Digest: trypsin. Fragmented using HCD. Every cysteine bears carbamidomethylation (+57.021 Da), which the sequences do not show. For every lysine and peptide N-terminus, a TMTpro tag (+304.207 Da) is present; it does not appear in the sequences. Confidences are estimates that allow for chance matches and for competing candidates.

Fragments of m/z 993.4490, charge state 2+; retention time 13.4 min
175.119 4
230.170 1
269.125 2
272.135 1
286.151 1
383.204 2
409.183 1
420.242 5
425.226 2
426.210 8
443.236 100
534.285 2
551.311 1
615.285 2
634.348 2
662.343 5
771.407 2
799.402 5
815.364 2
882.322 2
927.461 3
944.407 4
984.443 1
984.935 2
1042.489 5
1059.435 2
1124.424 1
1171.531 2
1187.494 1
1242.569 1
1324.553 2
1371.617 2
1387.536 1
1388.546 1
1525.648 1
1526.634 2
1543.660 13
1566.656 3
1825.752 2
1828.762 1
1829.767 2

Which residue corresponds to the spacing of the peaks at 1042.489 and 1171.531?
Gap: 129.042 | Match: glutamate (E) | Residue mass: 129.043

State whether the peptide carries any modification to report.
No, there is none to report.

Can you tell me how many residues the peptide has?
Its length is 15 residues.

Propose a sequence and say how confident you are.
DNQHQDEAEGDPGNR (99%)

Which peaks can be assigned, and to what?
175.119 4 y1
230.170 1 unknown
269.125 2 int PGN
272.135 1 y2-NH3
286.151 1 unknown
383.204 2 unknown
409.183 1 unknown
420.242 5 b1
425.226 2 y4-H2O
426.210 8 y4-NH3
443.236 100 y4
534.285 2 b2
551.311 1 unknown
615.285 2 y6
634.348 2 a3
662.343 5 b3
771.407 2 a4
799.402 5 b4
815.364 2 y8
882.322 2 unknown
927.461 3 b5
944.407 4 y9
984.443 1 p-H2O++
984.935 2 p-NH3++
1042.489 5 b6
1059.435 2 y10
1124.424 1 unknown
1171.531 2 b7
1187.494 1 y11
1242.569 1 b8
1324.553 2 y12
1371.617 2 b9
1387.536 1 unknown
1388.546 1 unknown
1525.648 1 b11-H2O
1526.634 2 b11-NH3
1543.660 13 b11
1566.656 3 y14
1825.752 2 unknown
1828.762 1 unknown
1829.767 2 unknown